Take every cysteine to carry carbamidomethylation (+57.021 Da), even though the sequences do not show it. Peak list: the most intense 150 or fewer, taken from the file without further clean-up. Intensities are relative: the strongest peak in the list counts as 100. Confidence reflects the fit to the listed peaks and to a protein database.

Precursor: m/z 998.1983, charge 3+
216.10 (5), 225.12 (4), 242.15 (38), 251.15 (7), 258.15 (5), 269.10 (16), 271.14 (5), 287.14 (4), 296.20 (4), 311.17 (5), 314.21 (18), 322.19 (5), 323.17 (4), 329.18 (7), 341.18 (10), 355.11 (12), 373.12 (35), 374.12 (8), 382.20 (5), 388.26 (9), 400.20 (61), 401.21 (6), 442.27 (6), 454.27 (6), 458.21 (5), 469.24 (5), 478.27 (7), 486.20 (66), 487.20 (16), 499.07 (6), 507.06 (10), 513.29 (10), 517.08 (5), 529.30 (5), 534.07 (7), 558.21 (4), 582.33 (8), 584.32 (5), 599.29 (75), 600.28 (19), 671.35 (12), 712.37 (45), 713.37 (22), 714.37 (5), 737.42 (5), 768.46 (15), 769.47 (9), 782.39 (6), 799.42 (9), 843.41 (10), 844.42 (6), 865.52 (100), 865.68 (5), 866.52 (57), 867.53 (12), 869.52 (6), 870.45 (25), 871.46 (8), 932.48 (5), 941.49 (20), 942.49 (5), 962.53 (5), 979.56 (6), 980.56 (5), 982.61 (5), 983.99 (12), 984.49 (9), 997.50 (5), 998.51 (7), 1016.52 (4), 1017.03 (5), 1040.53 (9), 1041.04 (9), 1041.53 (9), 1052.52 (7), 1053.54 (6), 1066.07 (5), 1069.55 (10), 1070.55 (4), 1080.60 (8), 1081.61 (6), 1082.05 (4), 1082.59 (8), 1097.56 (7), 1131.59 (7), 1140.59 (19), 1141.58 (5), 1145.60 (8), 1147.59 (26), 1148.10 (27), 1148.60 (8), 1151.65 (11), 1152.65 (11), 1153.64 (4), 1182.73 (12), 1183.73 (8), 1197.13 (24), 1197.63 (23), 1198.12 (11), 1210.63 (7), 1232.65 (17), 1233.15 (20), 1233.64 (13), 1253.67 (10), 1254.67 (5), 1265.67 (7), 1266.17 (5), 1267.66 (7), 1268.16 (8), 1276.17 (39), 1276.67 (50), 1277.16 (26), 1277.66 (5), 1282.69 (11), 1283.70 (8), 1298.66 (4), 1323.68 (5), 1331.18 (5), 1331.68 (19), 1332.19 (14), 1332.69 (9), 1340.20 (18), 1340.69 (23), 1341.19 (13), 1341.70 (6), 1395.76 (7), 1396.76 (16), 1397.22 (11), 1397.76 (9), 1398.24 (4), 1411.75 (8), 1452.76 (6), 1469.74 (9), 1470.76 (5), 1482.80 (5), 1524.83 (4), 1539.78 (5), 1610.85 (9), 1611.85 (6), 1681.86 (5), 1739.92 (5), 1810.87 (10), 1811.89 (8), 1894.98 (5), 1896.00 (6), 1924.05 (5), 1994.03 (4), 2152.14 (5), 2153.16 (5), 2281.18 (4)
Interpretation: SIIQSAVTLLRPEDSELAQAAQSAIHML
P(correct): 99%
Modified residues: none
Formula: C129H218N36O43S
Precursor mass error: +1.1 ppm
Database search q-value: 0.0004
Source protein: Vitellogenin A (VgA, A0A1L5LBJ0)
Position in protein: 234-261
Cleavage: one end was not made by the enzyme
Order taken from the database: S1-I3, T8-L9, P12-D14, S15-E16, H26-L28
Peak assignments:
258.15	internal-SAV
271.14	internal-AQA
287.14	internal-QSA
296.20	b3-H2O
311.17	internal-IQS-H2O
314.21	b3
322.19	internal-AIH
329.18	internal-IQS
400.20	y3
401.21	internal-SELA
442.27	b4
513.29	y4
529.30	b5
558.21	internal-PEDSE
582.33	b6-H2O
584.32	y5
671.35	y6
782.39	y7-NH3
799.42	y7
870.45	y8
871.46	y8 M+1
941.49	y9
942.49	y9 M+1
962.53	b18^2
983.99	y18^2
984.49	y18^2 M+1
1040.53	y19^2
1041.04	y19^2 M+1
1052.52	y10-NH3
1069.55	y10
1070.55	y10 M+1
1140.59	y11
1147.59	y21^2
1148.10	y21^2 M+1
1148.60	y21^2 M+2
1182.73	b11
1183.73	b11 M+1
1197.13	y22^2
1197.63	y22^2 M+1
1198.12	y22^2 M+2
1232.65	y23^2
1233.15	y23^2 M+1
1233.64	y23^2 M+2
1253.67	y12
1254.67	y12 M+1
1267.66	y24-NH3^2
1268.16	y24-NH3^2 M+1
1276.17	y24^2
1276.67	y24^2 M+1
1277.16	y24^2 M+2
1277.66	y24^2 M+3
1331.18	y25-H2O^2
1331.68	y25-NH3^2
1332.19	y25-NH3^2 M+1
1332.69	y25-NH3^2 M+2
1340.20	y25^2
1340.69	y25^2 M+1
1341.19	y25^2 M+2
1341.70	y25^2 M+3
1469.74	y14
1739.92	b16
1810.87	y17
1811.89	y17 M+1
1924.05	b18

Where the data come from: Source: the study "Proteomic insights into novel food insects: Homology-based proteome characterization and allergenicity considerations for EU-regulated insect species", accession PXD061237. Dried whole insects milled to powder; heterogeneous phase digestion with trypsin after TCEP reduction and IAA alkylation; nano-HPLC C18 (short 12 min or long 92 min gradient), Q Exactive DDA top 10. Sample conditions: material: dried whole insect powder. Proteins were digested with trypsin. The mass spectrometer was Q Exactive HF.